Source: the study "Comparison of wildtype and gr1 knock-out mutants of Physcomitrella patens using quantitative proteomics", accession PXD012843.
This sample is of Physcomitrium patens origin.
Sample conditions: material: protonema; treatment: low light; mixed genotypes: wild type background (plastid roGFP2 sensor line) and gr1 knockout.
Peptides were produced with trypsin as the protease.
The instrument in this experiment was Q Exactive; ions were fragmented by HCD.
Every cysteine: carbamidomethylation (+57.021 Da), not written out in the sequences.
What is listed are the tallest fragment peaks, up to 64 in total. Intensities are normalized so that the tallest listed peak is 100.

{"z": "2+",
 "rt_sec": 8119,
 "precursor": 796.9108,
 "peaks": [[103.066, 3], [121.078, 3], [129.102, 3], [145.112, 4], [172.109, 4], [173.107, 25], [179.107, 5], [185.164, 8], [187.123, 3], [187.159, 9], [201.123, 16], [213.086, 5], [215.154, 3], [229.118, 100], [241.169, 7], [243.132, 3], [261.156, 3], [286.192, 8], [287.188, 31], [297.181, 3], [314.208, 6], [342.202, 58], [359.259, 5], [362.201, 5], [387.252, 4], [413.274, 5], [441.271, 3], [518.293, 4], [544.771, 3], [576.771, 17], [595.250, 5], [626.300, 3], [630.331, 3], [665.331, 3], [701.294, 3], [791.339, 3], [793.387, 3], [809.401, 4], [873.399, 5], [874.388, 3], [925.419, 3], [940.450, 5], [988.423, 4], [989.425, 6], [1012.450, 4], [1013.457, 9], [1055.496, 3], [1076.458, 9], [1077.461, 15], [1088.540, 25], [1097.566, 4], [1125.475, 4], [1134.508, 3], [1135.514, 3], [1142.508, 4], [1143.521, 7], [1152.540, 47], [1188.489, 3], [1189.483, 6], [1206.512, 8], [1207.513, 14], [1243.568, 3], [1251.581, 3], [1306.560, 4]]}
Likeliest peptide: VEIVPDFQM[+15.9949]GVTNK
Reliability: fairly high
Mods: oxidation on M9
Monoisotopic mass: 1591.7916 Da
Error: +9.7 ppm
Backbone bonds with an ion: 10 of 13
Observed mass: 1591.807 Da
Residues the ladder does not order: V1-E2, G10-V11, N13-K14
Labelled peaks:
ion	m/z
y2	261.156
y3	362.201
y5	518.293
y6	665.331
y7	793.387
y8	940.450
y9	1055.496
y10	1152.540
y10^2	576.771
y11^2	626.300
b2	229.118
b3	342.202
b4	441.271
y1-H2O	129.102
y10-CH4SO	1088.540
y10-H2O	1134.508
y10-NH3	1135.514
y10-CH4SO^2	544.771
a2	201.123
a3	314.208
a4	413.274
int(PD)	213.086
int(EI)	243.132